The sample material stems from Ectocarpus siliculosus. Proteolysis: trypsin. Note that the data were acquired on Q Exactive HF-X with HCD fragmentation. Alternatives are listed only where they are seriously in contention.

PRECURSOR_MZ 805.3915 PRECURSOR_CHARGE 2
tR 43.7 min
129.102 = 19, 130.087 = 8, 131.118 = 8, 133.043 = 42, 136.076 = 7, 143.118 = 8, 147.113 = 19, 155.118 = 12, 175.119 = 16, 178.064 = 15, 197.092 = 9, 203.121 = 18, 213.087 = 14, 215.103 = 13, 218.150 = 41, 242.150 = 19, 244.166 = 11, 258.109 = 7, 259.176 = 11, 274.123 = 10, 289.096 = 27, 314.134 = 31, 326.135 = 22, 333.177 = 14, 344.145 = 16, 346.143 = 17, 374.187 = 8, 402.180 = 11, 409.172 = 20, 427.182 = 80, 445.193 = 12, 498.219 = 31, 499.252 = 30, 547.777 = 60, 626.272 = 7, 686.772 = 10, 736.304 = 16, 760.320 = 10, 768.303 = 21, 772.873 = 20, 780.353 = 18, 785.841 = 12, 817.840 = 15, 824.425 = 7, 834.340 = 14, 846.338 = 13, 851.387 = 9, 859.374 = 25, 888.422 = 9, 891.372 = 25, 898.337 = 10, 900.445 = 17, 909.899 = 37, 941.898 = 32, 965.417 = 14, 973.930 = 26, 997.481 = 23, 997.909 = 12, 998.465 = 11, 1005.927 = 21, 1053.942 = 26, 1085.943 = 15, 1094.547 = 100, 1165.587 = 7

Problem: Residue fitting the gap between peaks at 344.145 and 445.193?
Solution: The step is 101.048; threonine (T) has residue mass 101.048 and matches it.

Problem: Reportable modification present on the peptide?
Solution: Yes. Modification(s): acetylation on the N-terminus.

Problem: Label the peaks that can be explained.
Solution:
129.102,y1-H2O+
130.087,y1-NH3+
147.113,y1+
197.092,b2-H2O+
215.103,b2+
244.166,y2+
258.109,internal ADA
326.135,b3-H2O+
344.145,b3+
427.182,b4-H2O+
445.193,b4+
498.219,b5-H2O+
499.252,y11++
547.777,y12++
900.445,y10+
1094.547,y12+
1165.587,y13+

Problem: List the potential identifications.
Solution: [+42.0106]-ATETAPPPSASGADAPK [confident]